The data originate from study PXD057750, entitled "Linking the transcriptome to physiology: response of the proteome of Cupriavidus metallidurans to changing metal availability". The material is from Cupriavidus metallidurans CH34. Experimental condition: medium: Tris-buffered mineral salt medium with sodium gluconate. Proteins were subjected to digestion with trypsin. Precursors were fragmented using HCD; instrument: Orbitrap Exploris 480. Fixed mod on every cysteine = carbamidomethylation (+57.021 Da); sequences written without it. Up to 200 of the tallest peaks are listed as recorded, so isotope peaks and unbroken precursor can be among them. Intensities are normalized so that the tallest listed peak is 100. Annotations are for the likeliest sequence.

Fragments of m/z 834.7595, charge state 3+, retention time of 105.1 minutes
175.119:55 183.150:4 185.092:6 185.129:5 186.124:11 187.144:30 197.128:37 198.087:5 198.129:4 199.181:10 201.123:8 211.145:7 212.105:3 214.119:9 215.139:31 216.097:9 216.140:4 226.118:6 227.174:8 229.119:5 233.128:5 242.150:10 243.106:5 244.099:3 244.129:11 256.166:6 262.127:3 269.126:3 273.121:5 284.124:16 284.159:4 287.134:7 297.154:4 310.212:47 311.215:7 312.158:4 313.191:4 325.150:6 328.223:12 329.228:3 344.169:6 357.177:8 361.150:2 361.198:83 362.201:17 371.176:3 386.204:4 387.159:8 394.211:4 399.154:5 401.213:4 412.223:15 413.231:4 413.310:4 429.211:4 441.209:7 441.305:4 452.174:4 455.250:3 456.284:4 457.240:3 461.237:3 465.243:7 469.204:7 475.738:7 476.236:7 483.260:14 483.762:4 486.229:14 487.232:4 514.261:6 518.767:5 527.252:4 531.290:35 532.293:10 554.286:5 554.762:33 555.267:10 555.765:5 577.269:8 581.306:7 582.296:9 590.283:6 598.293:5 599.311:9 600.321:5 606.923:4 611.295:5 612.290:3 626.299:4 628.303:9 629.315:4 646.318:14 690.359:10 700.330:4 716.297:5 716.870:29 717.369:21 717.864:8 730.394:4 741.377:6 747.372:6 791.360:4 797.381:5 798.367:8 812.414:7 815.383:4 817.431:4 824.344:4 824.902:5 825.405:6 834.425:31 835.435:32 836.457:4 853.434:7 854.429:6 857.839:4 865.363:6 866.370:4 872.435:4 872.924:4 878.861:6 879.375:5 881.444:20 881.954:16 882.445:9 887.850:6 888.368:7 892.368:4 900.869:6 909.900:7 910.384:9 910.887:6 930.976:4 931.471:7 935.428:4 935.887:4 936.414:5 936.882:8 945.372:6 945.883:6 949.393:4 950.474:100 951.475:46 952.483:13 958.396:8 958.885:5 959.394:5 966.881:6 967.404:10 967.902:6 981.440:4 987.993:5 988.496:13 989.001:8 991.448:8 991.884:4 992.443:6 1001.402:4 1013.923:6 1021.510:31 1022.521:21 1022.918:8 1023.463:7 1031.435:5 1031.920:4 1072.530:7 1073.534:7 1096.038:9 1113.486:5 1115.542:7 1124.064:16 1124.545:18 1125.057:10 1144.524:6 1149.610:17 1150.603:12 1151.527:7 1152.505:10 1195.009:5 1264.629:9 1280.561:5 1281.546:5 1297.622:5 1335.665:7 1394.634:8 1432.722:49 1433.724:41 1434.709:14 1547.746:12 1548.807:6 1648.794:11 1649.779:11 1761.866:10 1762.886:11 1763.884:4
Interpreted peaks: y1 +R 175.119 | y2 +W 361.198 | y4 +TD 577.269 | y5 +L 690.359 | y7 +PY 950.474 | y7^2 475.738 | y8 +A 1021.510 | y9 +K 1149.610 | y10 +D 1264.629 | y11 +A 1335.665 | y12 +P 1432.722 | y12^2 716.870 | y13 +D 1547.746 | y14 +T 1648.794 | y14^2 824.902 | y15 +L 1761.866 | y15^2 881.444 | y16^2 +V 930.976 | y17^2 +N 987.993 | y20^2 +GSQ 1124.064 | b3 +AAI 256.166 | b4 +G 313.191 | y2-17 344.169 | y15-18^2 872.435 | y15-17^2 872.924 | y20-17^2 1115.542 | b9-18 836.457 | internal AIG 242.150 | internal GSQ 273.121 | internal DPA 284.124 | internal IGSQ 386.204 | internal DPAD 399.154 | internal SQNV 429.211 | internal PADKA 483.260 | internal PYLTD 590.283 | y2 M+1 362.201 | y7^2 M+1 476.236 | y12^2 M+1 717.369 | y12^2 M+2 717.864 | y14^2 M+1 825.405 | y16^2 M+1 931.471 | y7 M+1 951.475 | y7 M+2 952.483 | y8 M+1 1022.521 | y12 M+1 1433.724
Sequences that fit:
1. AAIGSQNVLTDPADKAPYLTDWR	almost certain
Precursor error: +0.6 ppm
Intensity explained: 39%
Bond coverage: 17 of 22
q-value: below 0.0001
Source protein: Glycolate oxidase subunit GlcD (glcD2, Q1LPB2)
Protein positions: 12-34
Taxon: Cupriavidus metallidurans
Order taken from the database: A1-I3, S5-Q6, P17-Y18, T20-D21